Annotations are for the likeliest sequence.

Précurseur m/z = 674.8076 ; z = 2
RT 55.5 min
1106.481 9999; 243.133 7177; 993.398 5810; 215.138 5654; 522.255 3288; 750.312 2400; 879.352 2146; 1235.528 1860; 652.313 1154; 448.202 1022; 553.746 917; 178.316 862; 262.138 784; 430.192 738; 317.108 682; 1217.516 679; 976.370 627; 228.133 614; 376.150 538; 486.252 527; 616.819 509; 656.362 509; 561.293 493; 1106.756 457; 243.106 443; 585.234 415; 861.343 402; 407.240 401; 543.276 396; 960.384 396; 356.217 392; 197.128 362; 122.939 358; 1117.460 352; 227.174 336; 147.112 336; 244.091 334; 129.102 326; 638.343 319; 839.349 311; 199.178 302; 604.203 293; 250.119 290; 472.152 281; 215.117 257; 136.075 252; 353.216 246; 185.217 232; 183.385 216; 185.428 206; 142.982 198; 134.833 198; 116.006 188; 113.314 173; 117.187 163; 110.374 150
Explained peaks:
147.112	y1 +K
262.138	y2 +D
522.255	y4 +PY
750.312	y5 +C[Nethylmaleimide]
879.352	y6 +E
993.398	y7 +N
1106.481	y8 +L
553.746	y8^2+
1235.528	y9 +E
243.133	b2 +LE
356.217	b3 +L
129.102	y1-H2O
861.343	y6-H2O
976.370	y7-NH3
1217.516	y9-H2O
215.138	a2
228.133	internal LN
244.091	internal NE
376.150	internal PYD
472.152	internal NEC[Nethylmaleimide]
585.234	internal LNEC[Nethylmaleimide]
604.203	internal C[Nethylmaleimide]PYD
136.075	immonium Y
Plausible peptides:
1. LELNEC[Nethylmaleimide]PYDK - 0.99
Modifications: N-ethylmaleimide on C6
Molecular formula: C59H89N13O21S
Bonds covered: 8 of 9
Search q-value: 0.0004

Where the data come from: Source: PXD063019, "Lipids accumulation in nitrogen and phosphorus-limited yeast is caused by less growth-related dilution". Organisms in this study: Yarrowia lipolytica and Rhodotorula toruloides. Conditions of this sample: strain: IFO0880; material: cells; method: label-free data-dependent acquisition, Orbitrap Fusion Lumos. Enzyme: trypsin. Frag. method: HCD.